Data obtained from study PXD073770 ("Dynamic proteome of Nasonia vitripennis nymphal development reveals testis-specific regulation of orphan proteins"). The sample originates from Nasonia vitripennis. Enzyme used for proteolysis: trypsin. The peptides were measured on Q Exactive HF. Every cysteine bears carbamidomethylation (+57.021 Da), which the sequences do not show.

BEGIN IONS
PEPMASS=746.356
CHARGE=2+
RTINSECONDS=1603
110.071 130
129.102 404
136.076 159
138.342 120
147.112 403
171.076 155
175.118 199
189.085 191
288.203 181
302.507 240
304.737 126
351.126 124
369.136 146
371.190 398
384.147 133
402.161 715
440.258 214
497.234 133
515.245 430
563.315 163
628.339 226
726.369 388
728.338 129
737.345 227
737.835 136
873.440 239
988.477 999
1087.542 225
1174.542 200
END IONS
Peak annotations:
129.10	y1-H2O
136.08	immonium Y
147.11	y1
189.09	a2
563.32	y5
726.37	y6
737.35	parent-H2O^2+
737.84	parent-NH3^2+
873.44	y7
988.48	y8
1087.54	y9
Suggested sequence: ESTSVDFYSSNKK
Estimated probability: 0.90
PTMs: none
Molecular formula: C64H98N16O25
Calculated monoisotopic mass: 1490.6889 Da
Backbone bonds with an ion: 6 of 12
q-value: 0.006
Observed mass: 1490.697 Da
Stretches of unproven order: E1-S4, S9-K12